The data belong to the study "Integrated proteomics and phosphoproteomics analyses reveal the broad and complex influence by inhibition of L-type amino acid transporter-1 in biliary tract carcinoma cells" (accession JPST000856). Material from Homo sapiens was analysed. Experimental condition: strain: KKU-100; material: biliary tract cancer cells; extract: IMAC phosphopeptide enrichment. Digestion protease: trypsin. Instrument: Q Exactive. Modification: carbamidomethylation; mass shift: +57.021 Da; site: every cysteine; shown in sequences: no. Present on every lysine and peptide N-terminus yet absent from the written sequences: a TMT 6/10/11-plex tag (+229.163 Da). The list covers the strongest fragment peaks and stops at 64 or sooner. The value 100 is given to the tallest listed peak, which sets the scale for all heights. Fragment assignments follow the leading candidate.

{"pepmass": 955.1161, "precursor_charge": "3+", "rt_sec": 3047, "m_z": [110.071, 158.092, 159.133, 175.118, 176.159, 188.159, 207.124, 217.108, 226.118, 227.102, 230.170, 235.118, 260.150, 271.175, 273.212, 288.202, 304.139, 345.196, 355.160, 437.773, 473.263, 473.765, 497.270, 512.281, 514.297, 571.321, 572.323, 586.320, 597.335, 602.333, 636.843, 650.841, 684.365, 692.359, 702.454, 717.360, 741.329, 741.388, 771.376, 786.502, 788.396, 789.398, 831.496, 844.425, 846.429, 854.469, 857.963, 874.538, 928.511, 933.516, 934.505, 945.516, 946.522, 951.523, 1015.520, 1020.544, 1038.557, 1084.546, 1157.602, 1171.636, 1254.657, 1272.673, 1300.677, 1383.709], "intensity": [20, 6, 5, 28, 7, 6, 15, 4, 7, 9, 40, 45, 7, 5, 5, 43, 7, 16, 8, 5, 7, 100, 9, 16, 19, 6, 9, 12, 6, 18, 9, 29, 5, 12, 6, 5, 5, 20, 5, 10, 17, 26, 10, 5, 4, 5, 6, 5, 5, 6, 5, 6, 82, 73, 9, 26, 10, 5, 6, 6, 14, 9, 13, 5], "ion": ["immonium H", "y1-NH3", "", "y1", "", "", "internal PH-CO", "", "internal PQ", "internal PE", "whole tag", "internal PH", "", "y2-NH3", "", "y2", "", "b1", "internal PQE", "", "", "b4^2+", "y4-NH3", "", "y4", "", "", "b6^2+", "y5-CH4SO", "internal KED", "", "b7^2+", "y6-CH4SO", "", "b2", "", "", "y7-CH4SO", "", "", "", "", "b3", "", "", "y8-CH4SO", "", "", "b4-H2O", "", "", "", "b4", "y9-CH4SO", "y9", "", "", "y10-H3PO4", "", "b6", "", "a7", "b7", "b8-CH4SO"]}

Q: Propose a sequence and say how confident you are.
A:
- DKEDPQEM[+15.9949]PHS[+79.9663]PLGSM[+15.9949]PEIR, firm